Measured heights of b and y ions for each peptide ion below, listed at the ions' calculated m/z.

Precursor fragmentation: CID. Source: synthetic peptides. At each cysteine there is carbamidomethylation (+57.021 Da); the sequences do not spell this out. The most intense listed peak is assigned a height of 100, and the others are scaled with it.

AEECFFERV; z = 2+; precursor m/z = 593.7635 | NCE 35
201.087,10.04 <b2+>
274.187,18.36 <y2+>
330.130,7.30 <b3+>
349.187,1.73 <y5++>
403.230,19.67 <y3+>
429.202,2.91 <y6++>
490.160,11.10 <b4+>
493.724,34.94 <y7++>
535.224,100.00 <b8++>
550.298,30.54 <y4+>
558.245,6.03 <y8++>
637.229,9.23 <b5+>
697.367,20.62 <y5+>
784.297,7.69 <b6+>
857.397,23.14 <y6+>
913.340,10.02 <b7+>
986.440,22.33 <y7+>
1069.441,2.50 <b8+>
1115.483,0.07 <y8+>

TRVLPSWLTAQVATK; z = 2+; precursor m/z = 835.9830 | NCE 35
248.160,9.38 <y2+>
258.156,9.42 <b2+>
319.198,23.73 <y3+>
357.224,8.54 <b3+>
416.250,0.48 <y8++>
418.266,32.71 <y4+>
470.309,64.75 <b4+>
477.282,5.26 <b8++>
509.290,1.97 <y9++>
527.806,18.81 <b9++>
546.325,19.75 <y5+>
563.324,20.46 <b10++>
567.361,13.87 <b5+>
601.332,4.31 <y11++>
617.362,28.54 <y6+>
627.354,26.05 <b11++>
654.393,22.52 <b6+>
676.888,42.31 <b12++>
707.409,9.44 <y13++>
712.406,18.26 <b13++>
718.409,46.14 <y7+>
762.930,42.46 <b14++>
785.459,9.53 <y14++>
840.473,16.97 <b7+>
953.557,100.00 <b8+>
1017.573,10.31 <y9+>
1054.604,59.38 <b9+>
1104.605,4.47 <y10+>
1125.641,58.59 <b10+>
1201.658,77.05 <y11+>
1253.700,85.11 <b11+>
1314.742,13.61 <y12+>
1352.769,83.30 <b12+>
1413.810,13.92 <y13+>
1423.806,88.87 <b13+>
1524.853,37.45 <b14+>

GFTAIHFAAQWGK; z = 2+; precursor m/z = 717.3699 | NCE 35
204.134,1.12 <y2+>
205.097,0.24 <b2+>
306.145,5.98 <b3+>
314.166,1.59 <b6++>
377.182,11.36 <b4+>
387.700,0.27 <b7++>
390.214,14.39 <y3+>
423.219,1.14 <b8++>
472.741,16.20 <y8++>
490.266,7.38 <b5+>
518.272,5.78 <y4+>
522.767,0.50 <b10++>
529.283,7.45 <y9++>
564.801,8.48 <y10++>
589.309,15.09 <y5+>
615.325,23.96 <y11++>
615.806,23.96 <b11++>
627.325,27.34 <b6+>
660.346,27.22 <y6+>
688.859,14.78 <y12++>
774.393,18.87 <b7+>
807.415,53.96 <y7+>
845.430,11.18 <b8+>
916.468,11.51 <b9+>
944.474,100.00 <y8+>
1044.526,21.95 <b10+>
1057.558,23.51 <y9+>
1128.595,7.29 <y10+>
1229.643,2.07 <y11+>
1230.605,18.14 <b11+>
1287.627,7.81 <b12+>